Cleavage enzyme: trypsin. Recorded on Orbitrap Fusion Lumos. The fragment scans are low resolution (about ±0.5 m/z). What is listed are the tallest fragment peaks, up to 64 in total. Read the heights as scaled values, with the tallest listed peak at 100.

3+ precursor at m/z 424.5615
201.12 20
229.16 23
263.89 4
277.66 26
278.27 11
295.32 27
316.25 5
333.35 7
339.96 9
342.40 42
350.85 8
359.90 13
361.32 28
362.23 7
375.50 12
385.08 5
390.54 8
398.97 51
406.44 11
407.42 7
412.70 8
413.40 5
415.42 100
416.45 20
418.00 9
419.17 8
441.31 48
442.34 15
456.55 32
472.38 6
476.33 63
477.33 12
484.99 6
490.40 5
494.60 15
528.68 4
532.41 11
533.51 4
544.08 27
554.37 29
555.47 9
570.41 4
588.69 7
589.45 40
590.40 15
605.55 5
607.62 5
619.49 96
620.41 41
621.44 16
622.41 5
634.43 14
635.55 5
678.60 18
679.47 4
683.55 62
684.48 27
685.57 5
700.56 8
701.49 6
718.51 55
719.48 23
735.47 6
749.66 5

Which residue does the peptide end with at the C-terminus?
Residue: arginine (R).

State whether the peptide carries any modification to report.
No reportable modification.

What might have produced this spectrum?
RGQVLEIDGER
Confidence: 99%
Could also be: none close

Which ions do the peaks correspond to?
361.32 → y3
476.33 → y4
589.45 → y5
295.32 → y5^2
718.51 → y6
359.90 → y6^2
441.31 → b4
277.66 → b5^2
683.55 → b6
398.97 → b7^2
456.55 → b8^2
484.99 → b9^2
413.40 → a4
342.40 → b6^2 or b3
362.23 → y3 M+1
442.34 → b4 M+1
477.33 → y4 M+1
590.40 → y5 M+1
684.48 → b6 M+1
719.48 → y6 M+1